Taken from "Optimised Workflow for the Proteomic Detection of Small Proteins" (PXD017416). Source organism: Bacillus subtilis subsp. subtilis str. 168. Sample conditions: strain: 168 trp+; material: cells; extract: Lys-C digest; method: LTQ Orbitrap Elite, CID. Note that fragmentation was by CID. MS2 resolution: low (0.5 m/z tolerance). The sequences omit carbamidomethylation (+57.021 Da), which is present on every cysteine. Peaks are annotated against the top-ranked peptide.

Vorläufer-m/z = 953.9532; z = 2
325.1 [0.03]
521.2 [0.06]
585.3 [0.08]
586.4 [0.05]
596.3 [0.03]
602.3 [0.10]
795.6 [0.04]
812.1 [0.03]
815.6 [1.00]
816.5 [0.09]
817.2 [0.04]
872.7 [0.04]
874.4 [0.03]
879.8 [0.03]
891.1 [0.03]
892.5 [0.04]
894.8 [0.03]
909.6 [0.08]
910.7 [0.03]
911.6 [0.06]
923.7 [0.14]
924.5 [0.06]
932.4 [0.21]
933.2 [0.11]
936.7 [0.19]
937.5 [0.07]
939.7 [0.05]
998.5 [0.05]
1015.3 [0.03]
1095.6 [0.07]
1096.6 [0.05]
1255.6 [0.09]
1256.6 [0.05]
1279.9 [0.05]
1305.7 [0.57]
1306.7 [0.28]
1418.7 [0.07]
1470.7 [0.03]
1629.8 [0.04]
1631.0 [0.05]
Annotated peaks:
mz,ion
585.3,b5-NH3
602.3,b5
795.6,b7-NH3
815.6,y14++
872.7,y15++
892.5,y7-NH3
909.6,y7
910.7,y7 isotope
998.5,b9
1095.6,y9
1096.6,y9 isotope
1305.7,y11
1306.7,y11 isotope
1629.8,y14
1631.0,y14 isotope
Shortlist: {"YNPNLPLSVCMENVEK": "90%"}
Mods: only the fixed ones
Formula: C82H131N21O27S2
Intensity explained: 60%
Cleavages seen: 5 of 15
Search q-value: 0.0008
Protein: Uncharacterized protein YpjQ (ypjQ, P54173)
Species: Bacillus subtilis
Neutral mass: 1905.892 Da
Residues whose order the peaks leave open: P3-L5, P6-L7, S8-V9, C10-K16